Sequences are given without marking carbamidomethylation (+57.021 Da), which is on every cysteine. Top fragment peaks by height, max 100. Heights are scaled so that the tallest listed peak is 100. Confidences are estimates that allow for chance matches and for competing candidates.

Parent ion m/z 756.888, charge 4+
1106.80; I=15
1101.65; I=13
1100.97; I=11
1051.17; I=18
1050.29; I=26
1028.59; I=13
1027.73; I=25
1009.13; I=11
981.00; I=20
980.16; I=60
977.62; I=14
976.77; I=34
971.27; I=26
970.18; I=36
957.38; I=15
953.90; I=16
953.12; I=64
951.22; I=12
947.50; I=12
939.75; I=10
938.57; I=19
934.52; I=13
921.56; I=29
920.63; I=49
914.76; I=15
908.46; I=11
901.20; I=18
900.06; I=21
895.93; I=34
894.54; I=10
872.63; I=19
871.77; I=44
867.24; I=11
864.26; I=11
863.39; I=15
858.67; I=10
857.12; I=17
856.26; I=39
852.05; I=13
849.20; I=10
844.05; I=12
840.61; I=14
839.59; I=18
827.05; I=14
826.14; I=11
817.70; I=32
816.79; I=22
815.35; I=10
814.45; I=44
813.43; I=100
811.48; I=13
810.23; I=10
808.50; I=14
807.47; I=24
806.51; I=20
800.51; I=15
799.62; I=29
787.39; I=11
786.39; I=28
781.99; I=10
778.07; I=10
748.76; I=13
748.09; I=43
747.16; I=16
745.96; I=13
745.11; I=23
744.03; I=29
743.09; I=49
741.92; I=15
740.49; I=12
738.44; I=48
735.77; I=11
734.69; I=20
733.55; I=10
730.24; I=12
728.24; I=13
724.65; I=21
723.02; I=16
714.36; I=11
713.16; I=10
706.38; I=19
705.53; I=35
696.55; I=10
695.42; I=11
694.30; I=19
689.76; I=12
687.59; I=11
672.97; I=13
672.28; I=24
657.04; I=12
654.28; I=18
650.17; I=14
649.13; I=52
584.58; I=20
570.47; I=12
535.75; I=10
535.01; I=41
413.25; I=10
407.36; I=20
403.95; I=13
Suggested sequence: PADEPLAIMKPEIVFFGENLPEQFHR (99%)
PTMs: none
Molecular formula: C140H210N34O39S
Calculated mass: 3023.5215 Da
Precursor neutral mass: 3023.523 Da
Residues whose order the peaks leave open: D3-E4, P5-A7, P11-E12, I13-F16, G17-N19, P21-R26
What each peak is: 813.43 (y6) | 953.12 (y24³⁺) | 980.16 (y16²⁺) | 871.77 (y22³⁺) | 814.45 (y6 isotope) | 976.77 (y25³⁺) | 1050.29 (b19²⁺) | 807.47 (b8) | 900.06 (b16²⁺) | 694.30 (b7) | 938.57 (b9) | 1106.80 (b20²⁺) | 808.50 (b8 isotope) | 695.42 (b7 isotope) | 867.24 (y14²⁺) | 939.75 (b9 isotope) | 413.25 (b4)

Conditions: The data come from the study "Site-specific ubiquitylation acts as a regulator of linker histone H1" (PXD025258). The study makes linker histone H1.2 carrying ubiquitin at defined lysines (K17, K64, K206) by click chemistry. It maps the ubiquitin-dependent interactome in HEK 293T lysate by affinity purification-MS and checks the products by intact-mass and peptide MS. The one deposited run is an intact-mass measurement on a micrOTOF II. Sample details: method: intact protein mass, micrOTOF II ESI-TOF. The digesting enzyme was trypsin. Fragmentation | CID. Fragment m/z values are accurate only to about 0.5.